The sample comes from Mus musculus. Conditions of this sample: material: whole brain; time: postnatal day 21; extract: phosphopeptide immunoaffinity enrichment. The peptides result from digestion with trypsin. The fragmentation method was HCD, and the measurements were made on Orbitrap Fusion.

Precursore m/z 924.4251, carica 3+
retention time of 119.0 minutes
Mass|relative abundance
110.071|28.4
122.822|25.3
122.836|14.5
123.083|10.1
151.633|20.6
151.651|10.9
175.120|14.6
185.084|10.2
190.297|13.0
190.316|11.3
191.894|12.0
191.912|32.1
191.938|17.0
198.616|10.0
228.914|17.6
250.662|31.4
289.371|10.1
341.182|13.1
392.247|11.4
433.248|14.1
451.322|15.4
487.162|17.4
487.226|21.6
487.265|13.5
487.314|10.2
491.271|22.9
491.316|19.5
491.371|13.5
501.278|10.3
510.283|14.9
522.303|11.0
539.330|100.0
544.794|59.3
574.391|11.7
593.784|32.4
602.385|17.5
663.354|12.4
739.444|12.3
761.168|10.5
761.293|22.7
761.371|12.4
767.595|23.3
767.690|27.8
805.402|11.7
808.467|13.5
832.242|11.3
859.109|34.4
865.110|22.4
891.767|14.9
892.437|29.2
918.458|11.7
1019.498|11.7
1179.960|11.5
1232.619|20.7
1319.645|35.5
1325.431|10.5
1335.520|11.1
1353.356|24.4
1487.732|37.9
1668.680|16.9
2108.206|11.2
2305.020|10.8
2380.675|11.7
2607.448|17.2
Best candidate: [+304.2071]-SPLHS[+79.9663]GPGS[+79.9663]PASGSFC[+57.0215]LEPPGLR
Probability correct: 0.99
Next best: none in contention
Matched intensity: 32%
Bond coverage: 8 of 22
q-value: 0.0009
Species: Mus musculus
Precursor neutral mass: 2770.253 Da
Order not shown by the fragments: P2-L3, S5-S9, P10-A11, G13-E18, P19-L22
Ion assignments: y1 at 175.120, y5 at 539.330, y11 at 1232.619, y12 at 1319.645, y14 at 1487.732, b1 at 392.247, b3 at 602.385, b4 at 739.444, y5-NH3 at 522.303, b5-H3PO4 at 808.467, b6-H3PO4++ at 433.248, b8-H3PO4++ at 510.283, b9-H3PO4++ at 593.784, a3 at 574.391, parent-H3PO4+++ at 891.767, immonium H at 110.071